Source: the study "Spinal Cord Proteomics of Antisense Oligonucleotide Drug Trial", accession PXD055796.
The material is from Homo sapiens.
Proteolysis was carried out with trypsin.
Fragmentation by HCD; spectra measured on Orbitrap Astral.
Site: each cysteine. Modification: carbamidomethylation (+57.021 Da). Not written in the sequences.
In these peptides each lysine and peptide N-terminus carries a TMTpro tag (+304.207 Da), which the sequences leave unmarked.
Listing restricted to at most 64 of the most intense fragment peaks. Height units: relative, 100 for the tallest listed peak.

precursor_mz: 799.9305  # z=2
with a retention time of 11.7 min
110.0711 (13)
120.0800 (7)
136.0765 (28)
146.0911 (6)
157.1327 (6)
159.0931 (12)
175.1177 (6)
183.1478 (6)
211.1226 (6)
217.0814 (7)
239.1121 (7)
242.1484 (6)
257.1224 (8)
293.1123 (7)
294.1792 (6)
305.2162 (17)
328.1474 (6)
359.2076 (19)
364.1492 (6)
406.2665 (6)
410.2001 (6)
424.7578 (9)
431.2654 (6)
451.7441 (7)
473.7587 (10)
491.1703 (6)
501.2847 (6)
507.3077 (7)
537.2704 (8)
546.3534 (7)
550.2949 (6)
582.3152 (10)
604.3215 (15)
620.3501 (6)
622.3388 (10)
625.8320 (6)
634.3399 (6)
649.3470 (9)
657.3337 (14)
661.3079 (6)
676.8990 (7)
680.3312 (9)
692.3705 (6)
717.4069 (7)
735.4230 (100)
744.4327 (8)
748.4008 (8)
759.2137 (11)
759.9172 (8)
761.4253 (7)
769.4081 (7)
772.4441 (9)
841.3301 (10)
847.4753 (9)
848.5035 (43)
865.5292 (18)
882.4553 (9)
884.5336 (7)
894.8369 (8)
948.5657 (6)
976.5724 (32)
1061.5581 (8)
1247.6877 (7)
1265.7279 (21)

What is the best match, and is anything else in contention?
TESLIQQYEAI (95%)

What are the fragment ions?
136.08 (imm Y); 305.22 (tag ion); 364.15 (internal-YEA); 406.27 (b(1)); 507.31 (a(2)); 604.32 (b(3)-H2O); 622.34 (b(3)); 717.41 (b(4)-H2O); 735.42 (b(4)); 848.50 (b(5)); 948.57 (a(6)); 976.57 (b(6))

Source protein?
Microtubule-actin cross-linking factor 1, isoforms 6/7 (MACF1, O94854), residues 1881 to 1891.

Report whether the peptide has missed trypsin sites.
The peptide contains none.

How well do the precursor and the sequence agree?
Theory gives m/z 799.9335; the error is then -3.7 ppm.